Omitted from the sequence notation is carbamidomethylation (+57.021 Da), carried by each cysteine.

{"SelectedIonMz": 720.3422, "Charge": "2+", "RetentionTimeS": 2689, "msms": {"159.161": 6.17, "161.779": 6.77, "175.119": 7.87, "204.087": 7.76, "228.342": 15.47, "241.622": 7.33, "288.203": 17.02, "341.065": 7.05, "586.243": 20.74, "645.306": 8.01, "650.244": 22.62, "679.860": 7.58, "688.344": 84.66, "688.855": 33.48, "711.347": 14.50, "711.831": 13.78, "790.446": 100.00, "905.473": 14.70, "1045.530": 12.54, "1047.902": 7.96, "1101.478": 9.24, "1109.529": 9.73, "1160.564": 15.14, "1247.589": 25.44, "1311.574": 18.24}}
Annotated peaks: y1 +R (175.12), y2 +L (288.20), y6 (790.45), y7 +D (905.47), y9 +GM[Oxidation] (1109.53), b6 (650.24), y9-CH4SO (1045.53), y10-CH4SO (1160.56), y11-CH4SO (1247.59), b6-CH4SO (586.24), precursor-CH4SO++ (688.34), precursor-H2O++ (711.35), precursor-NH3++ (711.83)
Leading candidate: KSDGM[Oxidation]DPYIELR
Reliability: 0.99
Alternatives: none close
Modifications: oxidation on M5
Elemental formula: C61H98N16O22S
Mass error: -4.4 ppm
Protein's organism: Mus musculus
Residues the ladder does not order: K1-D3, G4-M5, P7-E10

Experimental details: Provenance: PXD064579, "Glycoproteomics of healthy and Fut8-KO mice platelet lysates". Species of origin: Mus musculus. The proteins had been digested by trypsin. Fragment spectra were generated by HCD and measured on Orbitrap Exploris 480.